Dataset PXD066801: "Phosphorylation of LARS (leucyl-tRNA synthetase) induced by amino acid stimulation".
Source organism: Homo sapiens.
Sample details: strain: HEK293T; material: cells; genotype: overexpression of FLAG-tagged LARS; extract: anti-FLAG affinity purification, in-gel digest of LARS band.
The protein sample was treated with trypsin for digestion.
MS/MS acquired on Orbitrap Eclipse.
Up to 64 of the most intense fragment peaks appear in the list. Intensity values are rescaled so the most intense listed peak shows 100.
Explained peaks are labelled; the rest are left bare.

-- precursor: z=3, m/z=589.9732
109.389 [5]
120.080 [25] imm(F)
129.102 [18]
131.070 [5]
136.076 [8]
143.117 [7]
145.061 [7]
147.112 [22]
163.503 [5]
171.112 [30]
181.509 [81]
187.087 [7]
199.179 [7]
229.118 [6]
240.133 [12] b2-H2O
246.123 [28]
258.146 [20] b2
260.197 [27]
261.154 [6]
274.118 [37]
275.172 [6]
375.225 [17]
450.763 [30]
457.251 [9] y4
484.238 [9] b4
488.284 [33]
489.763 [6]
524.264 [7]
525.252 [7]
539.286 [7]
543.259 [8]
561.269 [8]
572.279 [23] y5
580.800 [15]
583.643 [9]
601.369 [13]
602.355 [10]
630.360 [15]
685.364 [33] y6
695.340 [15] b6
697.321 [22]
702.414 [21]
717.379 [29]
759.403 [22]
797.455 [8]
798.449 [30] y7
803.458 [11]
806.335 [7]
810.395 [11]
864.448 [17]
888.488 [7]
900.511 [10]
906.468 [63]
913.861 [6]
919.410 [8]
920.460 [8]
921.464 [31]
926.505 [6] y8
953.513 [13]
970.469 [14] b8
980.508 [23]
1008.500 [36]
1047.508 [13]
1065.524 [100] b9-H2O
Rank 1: KEPEPNFQLLDNPAR
Match confidence: 99%
Runners-up: none close
Calculated monoisotopic mass: 1766.8951 Da
Bonds covered: 8 of 14
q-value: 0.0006
Organism: Homo sapiens
Measured neutral mass: 1766.898 Da
Further peaks fit a co-eluting peptide: IGSGFDNIDIK/2 at m/z 589.81, with 147.112 -> y1, 171.112 -> b2, 260.197 -> y2, 375.225 -> y3, 602.355 -> y5, 717.379 -> y6, 864.448 -> y7, 921.464 -> y8, 1008.500 -> y9